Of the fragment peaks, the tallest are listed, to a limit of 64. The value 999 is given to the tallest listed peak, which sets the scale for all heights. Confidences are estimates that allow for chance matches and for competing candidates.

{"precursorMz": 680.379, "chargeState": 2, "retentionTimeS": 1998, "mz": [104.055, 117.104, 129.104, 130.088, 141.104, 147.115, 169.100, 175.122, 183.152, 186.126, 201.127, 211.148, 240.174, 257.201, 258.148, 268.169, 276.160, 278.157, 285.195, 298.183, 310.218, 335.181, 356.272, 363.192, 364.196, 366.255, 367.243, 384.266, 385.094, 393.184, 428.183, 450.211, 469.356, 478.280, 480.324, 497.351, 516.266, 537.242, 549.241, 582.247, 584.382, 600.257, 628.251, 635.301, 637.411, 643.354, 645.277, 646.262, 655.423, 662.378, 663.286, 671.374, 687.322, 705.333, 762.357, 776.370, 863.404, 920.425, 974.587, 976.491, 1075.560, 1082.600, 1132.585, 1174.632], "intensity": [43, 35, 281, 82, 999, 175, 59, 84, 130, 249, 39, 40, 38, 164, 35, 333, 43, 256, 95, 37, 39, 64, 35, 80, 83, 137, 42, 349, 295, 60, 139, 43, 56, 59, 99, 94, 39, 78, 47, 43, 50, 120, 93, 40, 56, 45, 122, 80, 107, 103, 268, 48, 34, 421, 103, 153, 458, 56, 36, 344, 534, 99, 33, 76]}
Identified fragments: y1 +K = 147.115; y2 +M = 278.157; y3 +D = 393.184; y4 +G = 450.211; y5 +S = 537.242; y7 +PA = 705.333; y8 +A = 776.370; y9 +S = 863.404; y10 +I = 976.491; y11 +V = 1075.560; y12 +V = 1174.632; b1 +(cam)-K = 186.126; b2 +V = 285.195; b3 +V = 384.266; b4 +I = 497.351; b5 +S = 584.382; b6 +A = 655.423; b11 = 1082.600; y1-H2O = 129.104; y1-NH3 = 130.088; y7-H2O = 687.322; b2-NH3 = 268.169; b3-H2O = 366.255; b3-NH3 = 367.243; b4-NH3 = 480.324; b6-H2O = 637.411; a2 = 257.201; a3 = 356.272; a4 = 469.356; p-H2O++ = 671.374; internal AP-CO = 141.104; internal AP = 169.100; internal IS = 201.127; internal PASGD = 428.183; imm. M = 104.055
Possible peptides:
1. (cam)-KVVISAPASGDMK - leaning
2. K(cam)VVISAPASGDMK - doubtful
Localization is not certain.

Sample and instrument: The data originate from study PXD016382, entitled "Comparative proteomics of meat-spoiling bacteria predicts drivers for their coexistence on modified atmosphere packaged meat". Sample conditions: material: bacterial cells; medium: meat simulation medium; time: exponential growth phase. Peptides were produced with trypsin as the protease. The fragmentation method was HCD, and the measurements were made on Q Exactive HF-X.